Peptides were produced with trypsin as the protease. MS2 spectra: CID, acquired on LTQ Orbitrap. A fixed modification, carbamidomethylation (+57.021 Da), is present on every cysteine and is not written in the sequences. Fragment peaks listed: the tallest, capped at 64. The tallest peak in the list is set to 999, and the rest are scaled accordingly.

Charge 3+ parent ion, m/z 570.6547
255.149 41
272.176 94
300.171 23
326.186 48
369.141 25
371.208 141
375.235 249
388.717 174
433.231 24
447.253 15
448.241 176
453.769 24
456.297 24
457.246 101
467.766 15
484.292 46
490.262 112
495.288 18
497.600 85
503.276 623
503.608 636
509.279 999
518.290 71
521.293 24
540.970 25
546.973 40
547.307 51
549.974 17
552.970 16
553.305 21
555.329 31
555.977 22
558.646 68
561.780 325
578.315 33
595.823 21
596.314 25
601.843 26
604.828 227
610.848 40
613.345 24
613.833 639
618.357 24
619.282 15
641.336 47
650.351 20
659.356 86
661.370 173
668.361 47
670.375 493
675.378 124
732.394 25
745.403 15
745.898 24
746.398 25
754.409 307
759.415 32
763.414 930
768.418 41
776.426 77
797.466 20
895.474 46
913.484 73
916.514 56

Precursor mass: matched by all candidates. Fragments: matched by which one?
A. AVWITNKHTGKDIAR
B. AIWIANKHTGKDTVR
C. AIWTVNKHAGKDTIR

Selected: B, AIWIANKHTGKDTVR.

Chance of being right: 0.99
What each peak is: IW-CO internal at 272.18 | IW internal at 300.17 | b3 at 371.21 | y3 at 375.24 | y7++ at 388.72 | y12+++ at 447.25 | y8-H2O++ at 448.24 | a4 at 456.30 | y8++ at 457.25 | b8++ at 467.77 | b4 at 484.29 | y4 at 490.26 | y13+++ at 509.28 | b9++ at 518.29 | y9++ at 521.29 | y14+++ at 546.97 | y14+++ isotope at 547.31 | b5 at 555.33 | y10++ at 578.32 | b11-H2O++ at 601.84 | y11-H2O++ at 604.83 | b11++ at 610.85 | y11++ at 613.83 | y5 at 618.36 | b12-H2O++ at 659.36 | y12-H2O++ at 661.37 | b12++ at 668.36 | y12++ at 670.38 | y6 at 675.38 | y13-H2O++ at 754.41 | b14-H2O++ at 759.42 | y13++ at 763.41 | b14++ at 768.42 | y7 at 776.43 | b7 at 797.47 | y8-H2O at 895.47 | y8 at 913.48 | b8-H2O at 916.51